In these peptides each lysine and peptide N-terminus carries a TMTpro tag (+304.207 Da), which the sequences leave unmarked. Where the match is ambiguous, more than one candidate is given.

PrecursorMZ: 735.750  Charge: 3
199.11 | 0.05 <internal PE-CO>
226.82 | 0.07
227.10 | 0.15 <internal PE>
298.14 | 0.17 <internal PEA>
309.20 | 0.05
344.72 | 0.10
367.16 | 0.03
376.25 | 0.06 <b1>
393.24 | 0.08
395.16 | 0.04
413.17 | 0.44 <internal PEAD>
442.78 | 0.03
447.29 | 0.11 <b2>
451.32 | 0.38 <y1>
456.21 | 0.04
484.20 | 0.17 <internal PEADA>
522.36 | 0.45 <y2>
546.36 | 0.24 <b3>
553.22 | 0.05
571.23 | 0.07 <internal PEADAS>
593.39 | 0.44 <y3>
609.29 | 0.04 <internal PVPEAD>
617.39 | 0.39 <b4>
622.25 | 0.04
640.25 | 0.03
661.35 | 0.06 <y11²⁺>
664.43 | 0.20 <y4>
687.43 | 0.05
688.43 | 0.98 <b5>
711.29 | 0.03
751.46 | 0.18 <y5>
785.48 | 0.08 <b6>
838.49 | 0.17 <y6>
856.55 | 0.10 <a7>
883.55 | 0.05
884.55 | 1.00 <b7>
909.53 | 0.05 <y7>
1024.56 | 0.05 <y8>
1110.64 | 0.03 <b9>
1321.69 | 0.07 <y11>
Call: AAVAAPVPEADASSAAAK (99%)
PTMs: only the fixed ones
Molecular formula: C84[13C]14H163N21[15N]4O31
Monoisotopic mass: 2204.2298 Da
Bond coverage: 16 of 17
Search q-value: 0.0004
Observed mass: 2204.228 Da

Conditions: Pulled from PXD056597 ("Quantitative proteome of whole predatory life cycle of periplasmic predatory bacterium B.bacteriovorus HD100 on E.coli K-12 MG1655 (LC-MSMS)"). The sample originates from Bdellovibrio bacteriovorus HD100. Sample details: strain: HD100 and K-12 MG1655; material: cell pellet; genotype: wild type; medium: Ca/HEPES buffer. Enzyme: trypsin. Tandem mass spectra were obtained on Orbitrap Fusion Lumos.